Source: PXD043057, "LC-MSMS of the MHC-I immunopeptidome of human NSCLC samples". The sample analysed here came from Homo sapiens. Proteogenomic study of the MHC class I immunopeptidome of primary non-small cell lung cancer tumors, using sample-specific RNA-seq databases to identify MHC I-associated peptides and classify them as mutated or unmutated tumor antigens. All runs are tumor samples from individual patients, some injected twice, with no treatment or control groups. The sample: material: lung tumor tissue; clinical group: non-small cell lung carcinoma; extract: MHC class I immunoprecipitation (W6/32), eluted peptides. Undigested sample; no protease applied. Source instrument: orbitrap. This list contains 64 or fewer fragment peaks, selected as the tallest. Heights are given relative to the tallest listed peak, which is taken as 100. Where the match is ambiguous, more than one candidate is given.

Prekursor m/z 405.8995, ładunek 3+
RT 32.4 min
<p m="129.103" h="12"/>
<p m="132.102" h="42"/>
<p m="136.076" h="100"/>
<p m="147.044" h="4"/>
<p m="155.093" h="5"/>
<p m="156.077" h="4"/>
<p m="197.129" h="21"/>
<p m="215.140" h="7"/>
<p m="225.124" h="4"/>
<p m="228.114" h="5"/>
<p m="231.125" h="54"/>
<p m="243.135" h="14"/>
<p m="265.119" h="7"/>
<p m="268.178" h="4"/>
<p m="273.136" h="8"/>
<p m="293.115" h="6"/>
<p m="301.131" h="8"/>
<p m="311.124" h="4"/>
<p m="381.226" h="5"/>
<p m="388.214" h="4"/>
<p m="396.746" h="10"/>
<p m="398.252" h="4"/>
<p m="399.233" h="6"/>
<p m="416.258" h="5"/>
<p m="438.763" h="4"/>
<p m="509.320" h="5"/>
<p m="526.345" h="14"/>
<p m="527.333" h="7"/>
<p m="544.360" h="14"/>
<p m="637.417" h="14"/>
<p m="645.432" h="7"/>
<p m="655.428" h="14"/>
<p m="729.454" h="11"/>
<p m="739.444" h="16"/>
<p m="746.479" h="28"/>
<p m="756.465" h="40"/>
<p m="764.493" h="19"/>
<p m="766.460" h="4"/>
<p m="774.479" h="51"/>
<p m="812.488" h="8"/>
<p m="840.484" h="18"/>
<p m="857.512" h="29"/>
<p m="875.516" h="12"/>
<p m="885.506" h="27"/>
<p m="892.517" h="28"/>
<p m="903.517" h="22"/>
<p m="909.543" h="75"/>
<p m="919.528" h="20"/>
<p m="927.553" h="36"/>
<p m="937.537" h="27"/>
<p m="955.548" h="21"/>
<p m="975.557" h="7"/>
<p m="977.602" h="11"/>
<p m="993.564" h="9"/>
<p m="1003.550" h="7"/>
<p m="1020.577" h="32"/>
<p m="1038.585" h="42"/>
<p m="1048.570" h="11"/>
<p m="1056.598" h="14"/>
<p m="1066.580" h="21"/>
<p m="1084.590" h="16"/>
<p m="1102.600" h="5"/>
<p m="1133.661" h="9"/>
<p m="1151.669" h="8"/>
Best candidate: ELRKKHYEL (0.99)
Mods: none
Monoisotopic mass: 1214.6772 Da
Error: -0.4 ppm
Matched intensity: 37%
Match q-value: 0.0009
Identified fragments: y1 at 132.102; imm. Y at 136.076; a2 at 215.140; b2-18 at 225.124; b2 at 243.135; b3-18 at 381.226; b6^2 at 396.746; b3 at 399.233; b4-18 at 509.320; b4 at 527.333; b5-18 at 637.417; b5 at 655.428; b6-18 at 774.479; a7 at 927.553; b7-18 at 937.537; b7 at 955.548; a8 at 1056.598; b8-18 at 1066.580; b8 at 1084.590